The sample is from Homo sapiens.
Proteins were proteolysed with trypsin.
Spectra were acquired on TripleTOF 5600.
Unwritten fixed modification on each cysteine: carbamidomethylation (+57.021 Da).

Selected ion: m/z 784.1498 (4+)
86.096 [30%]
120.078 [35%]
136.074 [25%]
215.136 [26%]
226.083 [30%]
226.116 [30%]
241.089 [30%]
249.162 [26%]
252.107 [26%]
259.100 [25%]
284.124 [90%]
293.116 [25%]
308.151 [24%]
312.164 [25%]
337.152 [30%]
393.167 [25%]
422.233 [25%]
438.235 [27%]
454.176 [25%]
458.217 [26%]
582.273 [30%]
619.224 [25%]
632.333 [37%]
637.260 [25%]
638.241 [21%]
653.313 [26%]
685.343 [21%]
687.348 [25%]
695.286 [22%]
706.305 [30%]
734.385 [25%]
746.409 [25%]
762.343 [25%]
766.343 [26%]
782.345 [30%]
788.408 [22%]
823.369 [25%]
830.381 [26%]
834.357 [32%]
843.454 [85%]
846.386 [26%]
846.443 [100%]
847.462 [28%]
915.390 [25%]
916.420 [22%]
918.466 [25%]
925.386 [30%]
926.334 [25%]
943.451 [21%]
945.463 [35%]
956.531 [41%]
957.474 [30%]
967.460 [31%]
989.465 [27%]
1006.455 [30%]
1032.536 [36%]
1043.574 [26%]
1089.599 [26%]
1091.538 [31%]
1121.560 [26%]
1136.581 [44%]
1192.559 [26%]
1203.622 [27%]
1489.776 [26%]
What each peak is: 86.10 is immonium L/I | 136.07 is immonium Y | 249.16 is a2 | 284.12 is internal DAP | 308.15 is y5-NH3++ | 632.33 is y5 | 685.34 is b12-H2O++ | 734.39 is b6 | 846.44 is y7 | 847.46 is b7 | 957.47 is y8-NH3 | 1203.62 is b10 | 1489.78 is y13
Sequence: YIKDDVILNEPSADAPAALYQTIEENIK (0.60)